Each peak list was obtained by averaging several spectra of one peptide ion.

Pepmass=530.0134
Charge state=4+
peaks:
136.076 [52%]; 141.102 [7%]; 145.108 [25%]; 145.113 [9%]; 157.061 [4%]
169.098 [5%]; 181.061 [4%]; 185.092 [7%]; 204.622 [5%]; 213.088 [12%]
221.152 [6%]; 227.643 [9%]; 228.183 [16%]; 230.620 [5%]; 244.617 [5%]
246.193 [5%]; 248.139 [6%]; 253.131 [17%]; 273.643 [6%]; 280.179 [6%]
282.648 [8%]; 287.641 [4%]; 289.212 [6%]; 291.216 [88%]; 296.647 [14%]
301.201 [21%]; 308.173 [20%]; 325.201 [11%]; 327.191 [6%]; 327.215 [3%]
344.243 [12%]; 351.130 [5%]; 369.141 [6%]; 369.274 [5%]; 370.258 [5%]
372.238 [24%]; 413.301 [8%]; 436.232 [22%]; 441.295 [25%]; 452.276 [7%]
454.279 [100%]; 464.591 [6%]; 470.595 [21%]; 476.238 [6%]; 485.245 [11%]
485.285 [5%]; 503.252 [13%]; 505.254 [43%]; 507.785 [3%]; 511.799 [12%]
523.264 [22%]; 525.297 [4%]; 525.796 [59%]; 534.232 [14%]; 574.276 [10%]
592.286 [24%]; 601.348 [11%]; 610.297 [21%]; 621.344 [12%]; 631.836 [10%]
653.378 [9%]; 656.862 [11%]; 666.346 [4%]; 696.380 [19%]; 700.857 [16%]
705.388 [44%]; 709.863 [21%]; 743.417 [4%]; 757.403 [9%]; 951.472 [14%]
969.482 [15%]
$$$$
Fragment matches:
m/z 291.22: y1
m/z 454.28: y2
m/z 227.64: y2++
m/z 601.35: y3
m/z 534.23: y7++
m/z 503.25: y10+++
m/z 308.17: b1
m/z 436.23: b2
m/z 523.26: b3
m/z 610.30: b4
m/z 525.80: b7++
m/z 631.84: b9++
m/z 757.40: y5-H3PO4
m/z 969.48: y7-H3PO4
m/z 485.25: y7-H3PO4++
m/z 621.34: y8-H3PO4++
m/z 656.86: y9-H3PO4++
m/z 705.39: y10-H3PO4++
m/z 505.25: b3-H2O
m/z 592.29: b4-H2O
m/z 666.35: b10-H3PO4++
m/z 709.86: b11-H3PO4++
m/z 280.18: a1
m/z 141.10: int. PA-CO
m/z 169.10: int. PA
m/z 185.09: int. SP
m/z 213.09: int. PD
m/z 344.24: int. AK(+144.10)
m/z 370.26: int. K(+144.10)P
m/z 441.30: int. PAK(+144.10)
m/z 485.29: int. K(+144.10)PD
m/z 653.38: int. PAK(+144.10)PD
m/z 136.08: immonium Y
m/z 145.11: whole tag
Putative peptide: (+144.10)-YQSSPAK(+144.10)PDS(+79.97)SFYK(+144.10) (low, 50%) / (+144.10)-YQSSPAK(+144.10)PDSS(+79.97)FYK(+144.10) (low, 50%)
Too few site-determining ions to place the modification firmly.

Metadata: Sampled organism(s): Plasmodium falciparum. The technique used to fragment the peptides was HCD.